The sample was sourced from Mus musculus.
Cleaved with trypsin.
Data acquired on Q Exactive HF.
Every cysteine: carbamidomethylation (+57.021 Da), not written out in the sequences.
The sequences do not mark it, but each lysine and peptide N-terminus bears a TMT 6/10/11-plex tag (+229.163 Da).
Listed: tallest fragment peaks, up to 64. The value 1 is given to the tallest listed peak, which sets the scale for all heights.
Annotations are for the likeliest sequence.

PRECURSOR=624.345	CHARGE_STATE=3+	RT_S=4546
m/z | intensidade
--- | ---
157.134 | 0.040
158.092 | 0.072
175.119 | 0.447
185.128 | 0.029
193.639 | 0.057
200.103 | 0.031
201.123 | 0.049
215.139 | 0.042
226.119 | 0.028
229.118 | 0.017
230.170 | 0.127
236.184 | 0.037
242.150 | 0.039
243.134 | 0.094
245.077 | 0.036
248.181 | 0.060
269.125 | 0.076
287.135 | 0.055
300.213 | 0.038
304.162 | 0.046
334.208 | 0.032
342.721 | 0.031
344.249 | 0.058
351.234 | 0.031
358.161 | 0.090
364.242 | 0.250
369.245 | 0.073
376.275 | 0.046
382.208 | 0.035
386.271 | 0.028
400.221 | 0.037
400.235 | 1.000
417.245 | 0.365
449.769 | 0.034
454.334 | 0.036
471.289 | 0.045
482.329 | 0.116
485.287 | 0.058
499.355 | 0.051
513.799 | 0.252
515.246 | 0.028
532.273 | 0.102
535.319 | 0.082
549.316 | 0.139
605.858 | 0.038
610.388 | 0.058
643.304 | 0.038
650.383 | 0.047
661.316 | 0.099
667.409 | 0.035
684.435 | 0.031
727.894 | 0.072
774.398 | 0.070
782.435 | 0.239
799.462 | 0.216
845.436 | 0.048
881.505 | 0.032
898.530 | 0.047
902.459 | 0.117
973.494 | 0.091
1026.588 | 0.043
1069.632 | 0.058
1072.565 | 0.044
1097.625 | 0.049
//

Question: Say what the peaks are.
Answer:
m/z 400.235: b5^2+
m/z 175.119: y1
m/z 417.245: y3
m/z 513.799: b8^2+
m/z 782.435: b5-NH3
m/z 799.462: b5
m/z 549.316: b9^2+
m/z 230.170: whole tag
m/z 902.459: y8
m/z 482.329: b2-NH3
m/z 532.273: y4
m/z 661.316: y5
m/z 243.134: internal LE
m/z 973.494: y9
m/z 358.161: internal LED
m/z 727.894: b12^2+
m/z 158.092: y1-NH3
m/z 774.398: y6
m/z 485.287: b7^2+
m/z 610.388: b3-NH3
m/z 1069.632: a9
m/z 193.639: b1^2+
m/z 287.135: y2-NH3
m/z 499.355: b2
m/z 1097.625: b9
m/z 201.123: internal DL-CO
m/z 845.436: y7
m/z 898.530: b6
m/z 304.162: y2
m/z 1072.565: y10
m/z 1026.588: b8
m/z 215.139: internal LE-CO
m/z 157.134: internal AL-CO
m/z 242.150: internal LQ
m/z 605.858: b10^2+
m/z 643.304: y5-H2O
m/z 400.221: y3-NH3
m/z 245.077: internal ED
m/z 667.409: b4-NH3
m/z 449.769: b6^2+
m/z 881.505: b6-NH3
m/z 334.208: b4-NH3^2+
m/z 200.103: internal AGA
m/z 342.721: b4^2+
m/z 684.435: b4
m/z 185.128: internal AL
m/z 515.246: y4-NH3
m/z 386.271: b1
m/z 229.118: internal DL

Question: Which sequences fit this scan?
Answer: RLQGDVAGALEDLER, 99%

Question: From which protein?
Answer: Tetratricopeptide repeat protein 36 (Ttc36, Q8VBW8), residues 93 to 107.